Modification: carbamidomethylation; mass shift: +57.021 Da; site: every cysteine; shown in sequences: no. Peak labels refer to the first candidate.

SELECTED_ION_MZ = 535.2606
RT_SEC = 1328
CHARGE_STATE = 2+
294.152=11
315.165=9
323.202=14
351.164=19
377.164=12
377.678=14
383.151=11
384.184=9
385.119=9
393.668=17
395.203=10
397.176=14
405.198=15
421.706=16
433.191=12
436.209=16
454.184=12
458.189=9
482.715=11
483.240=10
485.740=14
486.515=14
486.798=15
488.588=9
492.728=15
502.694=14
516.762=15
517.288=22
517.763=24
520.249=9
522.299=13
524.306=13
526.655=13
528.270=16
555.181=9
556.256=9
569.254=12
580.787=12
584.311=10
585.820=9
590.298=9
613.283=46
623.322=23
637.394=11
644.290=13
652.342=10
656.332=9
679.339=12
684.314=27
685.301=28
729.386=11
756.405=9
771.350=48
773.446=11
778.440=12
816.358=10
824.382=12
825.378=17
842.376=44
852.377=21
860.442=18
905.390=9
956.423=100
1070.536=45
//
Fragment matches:
y7-H2O++ 377.164
y4 556.256
y5 613.283
y6 684.314
y7 771.350
y8-H2O 824.382
y8 842.376
y9 956.423
Sequence: LNASAGYSMR
Confidence: secure
Modified residues: none
Chemical formula: C44H72N14O15S
Matched intensity: 28%
Cleavages seen: 6 of 9

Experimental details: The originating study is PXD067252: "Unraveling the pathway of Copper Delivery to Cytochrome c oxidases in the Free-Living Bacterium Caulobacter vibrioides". The sample was obtained from Caulobacter vibrioides NA1000. Sample details: strain: NA1000; material: whole cells. Digestion: trypsin. MS/MS acquired on timsTOF Pro.